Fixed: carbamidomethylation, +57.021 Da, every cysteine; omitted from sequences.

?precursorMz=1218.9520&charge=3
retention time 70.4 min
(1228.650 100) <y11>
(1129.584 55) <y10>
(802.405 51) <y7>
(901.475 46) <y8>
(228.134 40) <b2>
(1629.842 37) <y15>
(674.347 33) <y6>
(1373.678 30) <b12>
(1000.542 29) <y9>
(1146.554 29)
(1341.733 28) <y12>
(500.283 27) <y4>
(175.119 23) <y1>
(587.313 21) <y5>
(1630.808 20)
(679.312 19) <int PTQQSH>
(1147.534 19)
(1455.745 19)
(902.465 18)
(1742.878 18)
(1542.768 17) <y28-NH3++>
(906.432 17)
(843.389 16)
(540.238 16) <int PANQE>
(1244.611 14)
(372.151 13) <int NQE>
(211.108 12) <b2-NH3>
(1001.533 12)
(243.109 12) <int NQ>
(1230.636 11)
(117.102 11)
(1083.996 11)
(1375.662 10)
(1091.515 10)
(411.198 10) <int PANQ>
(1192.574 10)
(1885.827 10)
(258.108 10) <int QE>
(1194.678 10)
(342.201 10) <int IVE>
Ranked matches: {"VQPTQQSHPQIEPANQELSSNIVEVVQSSPVER": "90%"}
Calculated mass: 3653.8285 Da | Precursor error: +1.5 ppm | Share of listed intensity explained: 71% | Backbone bonds with an ion: 13 of 32 | Protein match: Nucleoprotein TPR (TPR, P12270) | Location: 1776-1808 | Protein's organism: Homo sapiens | Precursor neutral mass: 3653.834 Da | Order not fixed by the main ion series: V1-Q2, P3-E12, P13-L18, S19-N21, P30-E32

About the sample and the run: Taxonomy: Homo sapiens. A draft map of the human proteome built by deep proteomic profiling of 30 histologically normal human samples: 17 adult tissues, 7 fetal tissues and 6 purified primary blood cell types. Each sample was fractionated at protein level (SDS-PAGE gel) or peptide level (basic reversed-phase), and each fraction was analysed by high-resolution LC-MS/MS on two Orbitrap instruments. The sample: clinical group: histologically normal; time: adult; material: B cells; extract: basic reversed-phase peptide fractionation; method: basic reversed-phase fractionation, LTQ Orbitrap Elite; fraction: 09. Fragmented by HCD.